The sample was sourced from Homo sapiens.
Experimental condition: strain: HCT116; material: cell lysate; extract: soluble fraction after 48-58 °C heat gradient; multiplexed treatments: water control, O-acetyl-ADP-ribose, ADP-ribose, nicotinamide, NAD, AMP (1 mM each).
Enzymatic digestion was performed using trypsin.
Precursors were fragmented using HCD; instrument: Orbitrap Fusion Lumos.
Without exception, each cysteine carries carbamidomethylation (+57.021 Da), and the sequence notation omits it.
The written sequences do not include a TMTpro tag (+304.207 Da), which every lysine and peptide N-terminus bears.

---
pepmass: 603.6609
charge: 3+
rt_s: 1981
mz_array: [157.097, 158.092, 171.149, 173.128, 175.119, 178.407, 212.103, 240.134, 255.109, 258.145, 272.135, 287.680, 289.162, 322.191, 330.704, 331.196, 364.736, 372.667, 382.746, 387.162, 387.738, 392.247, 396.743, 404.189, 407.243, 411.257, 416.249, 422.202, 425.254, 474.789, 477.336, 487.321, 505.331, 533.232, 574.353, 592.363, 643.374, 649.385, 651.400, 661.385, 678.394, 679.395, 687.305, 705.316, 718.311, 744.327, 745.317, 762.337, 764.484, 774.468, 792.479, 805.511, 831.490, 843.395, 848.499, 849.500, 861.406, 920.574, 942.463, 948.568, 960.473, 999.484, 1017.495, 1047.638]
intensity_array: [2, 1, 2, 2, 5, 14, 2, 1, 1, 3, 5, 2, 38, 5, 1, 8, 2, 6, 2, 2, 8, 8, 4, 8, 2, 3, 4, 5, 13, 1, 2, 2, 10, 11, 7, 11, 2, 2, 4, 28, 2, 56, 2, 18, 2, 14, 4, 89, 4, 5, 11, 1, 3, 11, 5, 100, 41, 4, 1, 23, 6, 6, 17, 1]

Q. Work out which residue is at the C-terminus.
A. Residue: arginine (R).

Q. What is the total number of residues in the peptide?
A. It contains 15 residues.

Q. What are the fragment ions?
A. 175.119 -> y1 +R, 289.162 -> y2 +N, 404.189 -> y3 +D, 533.232 -> y4 +E, 705.316 -> y6 +TA, 762.337 -> y7 +G, 861.406 -> y8 +V, 960.473 -> y9 +V, 1017.495 -> y10 +G, 392.247 -> b1 +S, 505.331 -> b2 +I, 592.363 -> b3 +S, 679.395 -> b4 +S, 792.479 -> b5 +I, 849.500 -> b6 +G, 948.568 -> b7 +V, 1047.638 -> b8 +V, 158.092 -> y1-NH3, 272.135 -> y2-NH3, 387.162 -> y3-NH3, 687.305 -> y6-H2O, 744.327 -> y7-H2O, 745.317 -> y7-NH3, 372.667 -> y7-H2O^2, 843.395 -> y8-H2O, 422.202 -> y8-H2O^2, 942.463 -> y9-H2O, 999.484 -> y10-H2O, 487.321 -> b2-H2O, 574.353 -> b3-H2O, 661.385 -> b4-H2O, 774.468 -> b5-H2O, 831.490 -> b6-H2O, 477.336 -> a2, 651.400 -> a4, 764.484 -> a5, 920.574 -> a7, 157.097 -> int GV, 240.134 -> int SIG-H2O, 258.145 -> int SIG

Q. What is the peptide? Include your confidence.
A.
* SISSIGVVGTAEDNR - high

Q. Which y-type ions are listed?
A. y1, y2, y3, y4, y6, y7, y8, y9 and y10.

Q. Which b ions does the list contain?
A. b1, b2, b3, b4, b5, b6, b7 and b8.

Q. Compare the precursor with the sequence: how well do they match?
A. Error in ppm: +0.5 (calculated m/z 603.6606).

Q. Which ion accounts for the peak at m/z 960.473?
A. m/z 960.473 is due to y9, that is, the last 9 residues (VVGTAEDNR), charge 1+.